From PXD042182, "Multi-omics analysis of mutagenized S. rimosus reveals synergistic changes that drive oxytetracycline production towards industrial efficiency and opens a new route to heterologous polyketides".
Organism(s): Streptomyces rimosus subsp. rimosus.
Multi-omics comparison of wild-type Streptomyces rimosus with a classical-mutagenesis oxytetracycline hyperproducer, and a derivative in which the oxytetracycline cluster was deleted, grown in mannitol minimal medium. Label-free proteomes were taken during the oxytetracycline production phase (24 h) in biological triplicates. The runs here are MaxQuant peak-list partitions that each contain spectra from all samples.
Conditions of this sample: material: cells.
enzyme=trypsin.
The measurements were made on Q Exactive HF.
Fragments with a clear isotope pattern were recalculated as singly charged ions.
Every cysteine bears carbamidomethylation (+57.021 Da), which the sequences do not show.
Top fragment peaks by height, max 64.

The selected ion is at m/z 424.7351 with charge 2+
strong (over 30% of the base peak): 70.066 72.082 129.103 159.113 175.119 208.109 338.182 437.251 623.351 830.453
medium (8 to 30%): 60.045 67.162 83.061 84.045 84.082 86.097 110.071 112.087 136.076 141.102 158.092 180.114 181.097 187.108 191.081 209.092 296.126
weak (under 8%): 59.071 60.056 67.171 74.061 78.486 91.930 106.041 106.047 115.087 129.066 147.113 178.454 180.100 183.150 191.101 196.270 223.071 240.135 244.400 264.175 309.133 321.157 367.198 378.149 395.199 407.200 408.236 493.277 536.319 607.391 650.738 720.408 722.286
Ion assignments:
m/z 175.119: y1+
m/z 623.351: y5+
m/z 437.251: y3+
m/z 70.066: imm. P
m/z 159.113: int SV-CO
m/z 338.182: y2+
m/z 72.082: imm. V
m/z 208.109: b2-H2O+
m/z 209.092: b2-NH3+
m/z 60.045: imm. S
m/z 136.076: imm. Y
m/z 158.092: y1-NH3+
m/z 296.126: b3-NH3+
m/z 84.045: imm. Q-NH3
m/z 112.087: imm. R-NH3
m/z 187.108: int SV
m/z 321.157: y2-NH3+
m/z 536.319: y4+
m/z 720.408: y6+
m/z 493.277: b5-H2O+
Peptide call: QPSVVYR (very high, 99%)
Modifications: none
Formula: C38H61N11O11
Mass error: +0.5 ppm
Intensity explained: 56%
Bonds covered: 6 of 6
Source protein: Ribosome hibernation promoting factor (lrtA, A0ABY3Z7I7)
Location: 194-200
Measured neutral mass: 847.456 Da
Residues the ladder does not order: none